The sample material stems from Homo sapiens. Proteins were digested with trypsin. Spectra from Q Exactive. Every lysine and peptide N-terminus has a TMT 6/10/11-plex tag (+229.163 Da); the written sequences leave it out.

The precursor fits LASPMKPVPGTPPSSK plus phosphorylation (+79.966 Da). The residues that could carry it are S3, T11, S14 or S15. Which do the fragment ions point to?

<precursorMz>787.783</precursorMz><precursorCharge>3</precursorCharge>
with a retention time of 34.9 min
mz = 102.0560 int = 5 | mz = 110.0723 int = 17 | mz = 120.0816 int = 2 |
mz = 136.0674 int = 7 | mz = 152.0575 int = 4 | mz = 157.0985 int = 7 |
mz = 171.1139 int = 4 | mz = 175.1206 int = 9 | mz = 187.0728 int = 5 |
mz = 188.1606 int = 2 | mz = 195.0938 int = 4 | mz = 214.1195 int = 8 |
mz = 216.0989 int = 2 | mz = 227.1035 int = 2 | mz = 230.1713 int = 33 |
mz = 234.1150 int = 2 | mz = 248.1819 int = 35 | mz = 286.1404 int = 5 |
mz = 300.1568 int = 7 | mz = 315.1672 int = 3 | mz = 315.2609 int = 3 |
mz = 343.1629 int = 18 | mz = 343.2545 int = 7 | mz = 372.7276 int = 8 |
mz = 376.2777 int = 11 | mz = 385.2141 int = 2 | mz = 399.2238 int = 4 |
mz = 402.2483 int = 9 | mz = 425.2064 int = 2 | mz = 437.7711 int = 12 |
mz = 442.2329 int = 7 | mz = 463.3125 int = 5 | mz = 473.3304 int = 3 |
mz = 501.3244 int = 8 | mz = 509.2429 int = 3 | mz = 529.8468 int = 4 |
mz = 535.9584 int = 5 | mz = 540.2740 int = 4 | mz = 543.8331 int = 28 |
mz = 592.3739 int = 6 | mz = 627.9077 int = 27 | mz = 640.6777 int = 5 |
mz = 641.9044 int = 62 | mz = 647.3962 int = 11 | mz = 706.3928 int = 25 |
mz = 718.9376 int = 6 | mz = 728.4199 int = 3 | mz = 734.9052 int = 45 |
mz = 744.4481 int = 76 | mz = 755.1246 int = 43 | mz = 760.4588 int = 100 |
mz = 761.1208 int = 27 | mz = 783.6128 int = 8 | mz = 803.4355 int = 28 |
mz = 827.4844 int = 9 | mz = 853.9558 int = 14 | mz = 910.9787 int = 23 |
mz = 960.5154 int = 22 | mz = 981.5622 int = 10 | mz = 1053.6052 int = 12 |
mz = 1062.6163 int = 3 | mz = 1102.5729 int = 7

Judged by y5^2 at 372.7276, y4 at 647.3962 and y5 at 744.4481, the fit is to T11 and not to S14. Putting the modification on T11 matches y5^2 at 372.7276, y4 at 647.3962 and y5 at 744.4481; putting it on S15 does not. Fits T11, not S3: b3 at 501.3244, b8^2 at 641.9044 and b10^2 at 718.9376. The position is T11, as in LASPMKPVPGT(+79.97)PPSSK.

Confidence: very strong, 99%
Ion assignments:
* 230.1713 = tag ion
* 315.2609 = a1
* 343.2545 = b1
* 372.7276 = y5^2
* 376.2777 = y1
* 463.3125 = y2
* 473.3304 = a3
* 501.3244 = b3
* 540.2740 = y8^2
* 592.3739 = b7^2
* 641.9044 = b8^2
* 647.3962 = y4
* 718.9376 = b10^2
* 744.4481 = y5
* 755.1246 = precursor-H3PO4^3
* 760.4588 = b11-H3PO4^2
* 827.4844 = y6-H3PO4
* 981.5622 = y8-H3PO4